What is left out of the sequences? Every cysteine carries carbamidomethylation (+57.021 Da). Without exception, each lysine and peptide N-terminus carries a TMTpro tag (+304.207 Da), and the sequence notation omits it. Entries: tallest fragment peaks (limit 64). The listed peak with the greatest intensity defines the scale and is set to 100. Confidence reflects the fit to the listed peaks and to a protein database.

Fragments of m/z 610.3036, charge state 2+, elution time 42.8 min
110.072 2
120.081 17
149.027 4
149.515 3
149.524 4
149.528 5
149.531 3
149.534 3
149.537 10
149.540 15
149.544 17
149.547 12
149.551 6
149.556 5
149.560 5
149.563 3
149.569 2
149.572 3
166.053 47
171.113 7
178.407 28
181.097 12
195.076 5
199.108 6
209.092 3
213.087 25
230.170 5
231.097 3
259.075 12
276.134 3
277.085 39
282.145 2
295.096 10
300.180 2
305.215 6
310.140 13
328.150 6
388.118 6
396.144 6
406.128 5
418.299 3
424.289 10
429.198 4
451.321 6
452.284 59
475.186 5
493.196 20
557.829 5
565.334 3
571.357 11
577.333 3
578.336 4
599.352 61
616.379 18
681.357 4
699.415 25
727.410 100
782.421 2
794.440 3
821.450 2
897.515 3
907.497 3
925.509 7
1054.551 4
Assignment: FFQPTEM(ox)
P(correct): 99%
Chemical formula: C50[13C]7H83N9[15N]2O16S; Theoretical neutral mass: 1218.5916 Da; Error: +0.9 ppm; Cleavages seen: 6 of 6; Measured neutral mass: 1218.593 Da; Termini: one end was not made by the enzyme; Residues whose order the peaks leave open: none
Matched peaks: 166.053: y1, 295.096: y2, 396.144: y3, 493.196: y4, 452.284: b1, 599.352: b2, 727.410: b3, 925.509: b5, 1054.551: b6, 231.097: y2-64, 277.085: y2-18, 429.198: y4-64, 475.186: y4-18, 907.497: b5-18, 424.289: a1, 571.357: a2, 699.415: a3, 897.515: a5, 171.113: int PT-28, 181.097: int PT-18, 199.108: int PT, 276.134: int FQ, 310.140: int PTE-18, 328.150: int PTE, 120.081: immonium F, 305.215: cleaved tag

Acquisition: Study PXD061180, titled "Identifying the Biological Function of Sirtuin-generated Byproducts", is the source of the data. Organism of origin: Homo sapiens. Recorded for this sample: strain: HCT116; material: cell lysate; extract: soluble fraction after 48-58 °C heat gradient; multiplexed treatments: water control, O-acetyl-ADP-ribose, ADP-ribose, nicotinamide, NAD, AMP (1 mM each). Cleaved with trypsin. Instrument and fragmentation method: Orbitrap Fusion Lumos, HCD.